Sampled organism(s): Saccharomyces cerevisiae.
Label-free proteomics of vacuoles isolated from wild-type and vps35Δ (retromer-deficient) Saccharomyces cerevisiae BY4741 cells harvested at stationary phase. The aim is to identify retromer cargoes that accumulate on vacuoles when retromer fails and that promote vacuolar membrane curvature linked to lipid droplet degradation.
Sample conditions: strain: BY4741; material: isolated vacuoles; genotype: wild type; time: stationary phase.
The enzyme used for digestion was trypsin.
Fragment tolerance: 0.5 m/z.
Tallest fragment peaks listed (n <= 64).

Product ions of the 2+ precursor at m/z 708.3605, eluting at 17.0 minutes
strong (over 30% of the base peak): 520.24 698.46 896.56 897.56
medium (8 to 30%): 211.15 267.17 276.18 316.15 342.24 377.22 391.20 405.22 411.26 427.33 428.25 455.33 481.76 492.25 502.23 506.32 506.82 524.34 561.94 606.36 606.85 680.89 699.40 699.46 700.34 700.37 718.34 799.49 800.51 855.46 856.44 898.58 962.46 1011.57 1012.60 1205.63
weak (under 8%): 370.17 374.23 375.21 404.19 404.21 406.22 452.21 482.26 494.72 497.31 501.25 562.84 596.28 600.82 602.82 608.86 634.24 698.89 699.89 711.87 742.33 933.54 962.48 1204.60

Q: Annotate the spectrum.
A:
698.46: y6
799.49: y7 +T
896.56: y8 +P
1011.57: y9 +D
506.32: y9++
606.36: y11++ +AE
276.18: b3 +GFA
405.22: b4 +E
520.24: b5 +D
718.34: b7 +PT
342.24: y3-NH3
455.33: y4-NH3
497.31: y9-H2O++
561.94: y10-H2O++
502.23: b5-H2O
377.22: a4
492.25: a5
406.22: b4 13C
897.56: y8 13C
1012.60: y9 13C

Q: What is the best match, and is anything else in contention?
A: GFAEDPTPELIAR, very strong

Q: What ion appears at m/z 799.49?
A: The ion observed at m/z 799.49 is y7. It represents the last 7 residues (TPELIAR), charge 1+.

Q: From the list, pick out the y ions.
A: y6, y7, y8, y9 and y11.